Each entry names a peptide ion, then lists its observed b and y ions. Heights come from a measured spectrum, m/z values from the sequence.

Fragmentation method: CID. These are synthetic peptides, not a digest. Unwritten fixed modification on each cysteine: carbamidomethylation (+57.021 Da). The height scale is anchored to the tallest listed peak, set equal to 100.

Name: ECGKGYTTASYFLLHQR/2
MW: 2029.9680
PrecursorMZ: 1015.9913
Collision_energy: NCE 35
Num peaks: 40
290.081 1 b2
303.178 3 y2
440.236 22 y3
449.192 1 b8++
475.197 5 b4
484.711 10 b9++
528.227 8 b10++
532.218 5 b5
532.288 5 y8++
553.320 28 y4
567.806 9 y9++
609.758 1 b11++
618.330 21 y10++
666.405 16 y5
668.854 3 y11++
683.293 8 b12++
695.282 8 b6
750.386 15 y12++
813.473 47 y6
842.944 28 y14++
897.377 16 b8
928.935 33 b16++
951.470 100 y16++
968.414 31 b9
976.536 66 y7
1055.446 8 b10
1063.568 40 y8
1134.605 38 y9
1218.510 7 b11
1235.653 31 y10
1336.701 44 y11
1365.578 8 b12
1478.662 8 b13
1499.764 16 y12
1556.786 48 y13
1591.746 22 b14
1684.881 1 y14
1728.805 11 b15
1856.864 71 b16
1901.933 1 y16

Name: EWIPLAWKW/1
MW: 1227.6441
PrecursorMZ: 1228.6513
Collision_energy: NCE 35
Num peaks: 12
429.213 2 b3
519.271 11 y3
526.266 3 b4
590.309 10 y4
639.350 2 b5
703.393 1 y5
710.387 26 b6
800.445 100 y6
896.466 51 b7
913.529 14 y7
1024.562 11 b8
1099.609 6 y8

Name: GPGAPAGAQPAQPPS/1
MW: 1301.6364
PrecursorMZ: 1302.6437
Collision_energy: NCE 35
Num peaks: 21
380.193 1 b5
428.214 1 y4
451.230 2 b6
499.251 1 y5
508.251 1 b7
579.289 6 b8
596.304 6 y6
707.347 14 b9
724.362 2 y7
795.400 1 y8
804.400 2 b10
852.421 1 y9
875.437 9 b11
923.458 1 y10
1003.496 100 b12
1020.511 14 y11
1091.548 1 y12
1100.548 4 b13
1148.569 4 y13
1197.601 2 b14
1245.622 1 y14

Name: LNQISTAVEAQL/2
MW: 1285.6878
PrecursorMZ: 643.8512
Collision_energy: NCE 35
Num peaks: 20
228.134 17 b2
260.160 65 y2
331.198 20 y3
356.193 17 b3
460.240 61 y4
469.277 52 b4
556.309 22 b5
559.309 51 y5
630.346 43 y6
657.357 16 b6
728.394 24 b7
731.393 17 y7
818.425 50 y8
827.462 100 b8
931.509 7 y9
956.505 42 b9
1027.542 23 b10
1059.568 5 y10
1155.600 7 b11
1173.611 1 y11

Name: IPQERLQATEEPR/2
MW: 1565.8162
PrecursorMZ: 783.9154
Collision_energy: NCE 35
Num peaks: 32
272.172 46 y2
339.203 1 b3
351.674 1 y6++
369.219 1 b6++
401.214 8 y3
433.248 1 b7++
468.245 1 b4
472.246 1 y8++
519.291 1 b9++
530.257 2 y4
550.296 14 y9++
583.812 1 b10++
614.818 2 y10++
624.346 6 b5
631.305 4 y5
648.333 1 b11++
678.847 6 y11++
696.859 1 b12++
702.342 5 y6
727.373 8 y12++
737.430 2 b6
830.400 5 y7
865.489 4 b7
936.526 3 b8
943.484 12 y8
1037.574 2 b9
1099.585 2 y9
1166.616 26 b10
1228.628 1 y10
1295.659 100 b11
1356.687 1 y11
1392.712 3 b12

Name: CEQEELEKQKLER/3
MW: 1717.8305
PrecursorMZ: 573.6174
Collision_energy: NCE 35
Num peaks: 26
175.119 14 y1
273.174 4 y4++
290.081 16 b2
304.162 8 y2
337.203 6 y5++
401.251 28 y6++
417.246 20 y3
418.139 9 b3
465.772 18 y7++
522.314 37 y8++
523.727 15 b8++
545.341 49 y4
547.182 13 b4
651.357 50 y10++
651.803 50 b10++
673.399 33 y5
676.224 5 b5
708.345 7 b11++
715.386 85 y11++
779.907 20 y12++
789.308 12 b6
801.494 8 y6
918.351 100 b7
930.537 2 y7
1043.621 1 y8
1172.663 2 y9

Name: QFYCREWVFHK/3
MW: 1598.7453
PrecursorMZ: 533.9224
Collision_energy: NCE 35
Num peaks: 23
147.113 1 y1
216.124 3 y3++
265.658 2 y4++
276.134 12 b2
284.172 18 y2
358.698 32 y5++
378.168 2 b5++
423.219 6 y6++
431.240 38 y3
439.198 14 b3
442.690 25 b6++
501.269 52 y7++
530.309 25 y4
581.285 52 y8++
585.263 6 b8++
599.228 2 b4
662.816 100 y9++
716.388 11 y5
727.327 52 b10++
736.351 20 y10++
755.329 1 b5
845.430 3 y6
884.372 1 b6

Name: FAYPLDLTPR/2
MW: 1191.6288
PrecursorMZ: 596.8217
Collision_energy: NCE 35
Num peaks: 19
219.113 10 b2
272.172 4 y2
373.219 7 y3
382.176 28 b3
406.237 10 y7++
479.229 2 b4
486.303 5 y4
487.769 58 y8++
523.287 1 y9++
592.313 1 b5
601.330 1 y5
707.340 3 b6
714.414 3 y6
811.467 100 y7
820.424 6 b7
921.472 4 b8
974.531 13 y8
1018.524 1 b9
1045.568 1 y9

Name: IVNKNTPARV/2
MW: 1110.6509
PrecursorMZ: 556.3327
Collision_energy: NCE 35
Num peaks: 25
213.160 11 b2
272.166 1 y5++
274.187 2 y2
285.174 1 b5++
327.203 13 b3
329.188 1 y6++
345.224 1 y3
384.224 1 b7++
393.235 8 y7++
419.743 1 b8++
442.277 42 y4
450.257 82 y8++
455.298 10 b4
497.793 25 b9++
499.791 30 y9++
543.325 35 y5
569.341 9 b5
657.368 100 y6
670.388 10 b6
767.441 1 b7
785.463 19 y7
838.478 1 b8
899.506 33 y8
994.579 1 b9
998.574 1 y9